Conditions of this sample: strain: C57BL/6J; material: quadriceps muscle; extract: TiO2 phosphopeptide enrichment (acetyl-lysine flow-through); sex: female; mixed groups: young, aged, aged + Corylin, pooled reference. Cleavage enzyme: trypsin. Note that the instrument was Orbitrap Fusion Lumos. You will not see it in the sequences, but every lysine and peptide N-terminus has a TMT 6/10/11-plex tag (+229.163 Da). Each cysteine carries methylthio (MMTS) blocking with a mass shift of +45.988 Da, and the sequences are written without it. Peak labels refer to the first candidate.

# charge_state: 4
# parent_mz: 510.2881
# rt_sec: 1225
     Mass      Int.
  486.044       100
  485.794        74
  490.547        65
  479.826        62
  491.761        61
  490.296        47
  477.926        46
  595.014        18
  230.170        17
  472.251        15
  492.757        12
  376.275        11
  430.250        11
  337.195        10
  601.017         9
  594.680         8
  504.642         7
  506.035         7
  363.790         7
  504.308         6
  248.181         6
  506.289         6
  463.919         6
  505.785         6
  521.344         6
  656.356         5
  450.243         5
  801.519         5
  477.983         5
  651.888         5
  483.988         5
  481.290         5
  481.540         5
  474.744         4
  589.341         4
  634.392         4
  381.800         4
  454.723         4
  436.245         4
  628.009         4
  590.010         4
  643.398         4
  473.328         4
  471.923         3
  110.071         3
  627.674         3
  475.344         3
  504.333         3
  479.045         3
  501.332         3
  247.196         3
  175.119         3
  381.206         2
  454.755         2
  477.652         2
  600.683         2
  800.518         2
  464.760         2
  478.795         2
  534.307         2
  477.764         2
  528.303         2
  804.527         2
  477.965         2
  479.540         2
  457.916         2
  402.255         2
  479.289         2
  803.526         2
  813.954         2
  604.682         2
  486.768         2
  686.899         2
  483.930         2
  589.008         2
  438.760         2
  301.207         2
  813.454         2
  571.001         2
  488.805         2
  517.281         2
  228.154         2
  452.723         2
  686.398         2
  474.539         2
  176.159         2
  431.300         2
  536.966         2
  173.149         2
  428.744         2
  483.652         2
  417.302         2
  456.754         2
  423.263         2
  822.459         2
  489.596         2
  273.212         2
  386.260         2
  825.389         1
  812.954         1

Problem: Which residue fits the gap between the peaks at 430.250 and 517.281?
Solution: Observed 87.031, residue mass 87.032, matched to serine (S).

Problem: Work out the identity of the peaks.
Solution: 376.275 = y1 +K, 504.333 = y2 +Q, 431.300 = y3++ +K, 479.826 = y4++ +P, 536.966 = y9+++, 301.207 = b1 +A, 430.250 = b2 +E, 517.281 = b3 +S, 337.195 = b4++ +R, 450.243 = b6++ +PE, 521.344 = y5-H3PO4++, 634.392 = y7-H3PO4++, 656.356 = b4-NH3, 491.761 = b7-H3PO4++, 273.212 = a1, 402.255 = a2, 485.794 = precursor-H3PO4++++, 505.785 = precursor-H2O++++, 506.035 = precursor-NH3++++, 230.170 = cleaved tag, 486.044 = precursor-H3PO4++++ M+1, 506.289 = precursor-NH3++++ M+1

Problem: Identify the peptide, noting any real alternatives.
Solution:
  AESRPET[+79.9663]PKQK | very strong, 99%

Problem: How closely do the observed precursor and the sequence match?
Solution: m/z (calc) = 510.2880; error = +0.2 ppm.